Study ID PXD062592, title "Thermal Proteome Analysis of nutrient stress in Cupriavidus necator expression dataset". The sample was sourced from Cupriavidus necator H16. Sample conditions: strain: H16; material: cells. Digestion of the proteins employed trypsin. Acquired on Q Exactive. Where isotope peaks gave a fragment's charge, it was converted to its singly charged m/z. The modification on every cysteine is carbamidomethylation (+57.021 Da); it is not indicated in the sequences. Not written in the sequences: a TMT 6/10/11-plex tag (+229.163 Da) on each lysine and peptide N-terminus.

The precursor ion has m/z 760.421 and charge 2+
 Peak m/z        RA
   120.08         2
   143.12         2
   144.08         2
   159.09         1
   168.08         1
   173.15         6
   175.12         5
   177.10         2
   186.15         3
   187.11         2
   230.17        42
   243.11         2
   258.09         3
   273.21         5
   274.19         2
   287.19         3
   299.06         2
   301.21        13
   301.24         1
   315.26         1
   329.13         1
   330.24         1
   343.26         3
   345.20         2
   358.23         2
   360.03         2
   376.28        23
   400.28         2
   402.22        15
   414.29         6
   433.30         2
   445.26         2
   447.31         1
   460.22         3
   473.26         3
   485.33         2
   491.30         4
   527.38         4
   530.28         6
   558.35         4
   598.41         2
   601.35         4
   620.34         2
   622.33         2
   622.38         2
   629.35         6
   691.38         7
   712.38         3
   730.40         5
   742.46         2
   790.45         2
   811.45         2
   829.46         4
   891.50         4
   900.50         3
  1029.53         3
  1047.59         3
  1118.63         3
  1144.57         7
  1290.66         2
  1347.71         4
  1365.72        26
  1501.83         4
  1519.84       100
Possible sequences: {"GDAGVTVAEDK": "very strong"}
Mods: only the fixed ones
Bonds covered: 10 of 10
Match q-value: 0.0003
Measured neutral mass: 1518.827 Da
Peak labels:
- 1519.84: p
- 230.17: cleaved tag
- 376.28: y1
- 402.22: b2
- 691.38: y4
- 1144.57: b10
- 629.35: b5
- 530.28: b4
- 730.40: b6
- 891.50: y6
- 601.35: a5
- 491.30: y2
- 829.46: b7
- 900.50: b8
- 1047.59: y8
- 287.19: b1
- 712.38: b6-H2O
- 1118.63: y9
- 473.26: b3
- 790.45: y5
- 811.45: b7-H2O
- 620.34: y3
- 445.26: a3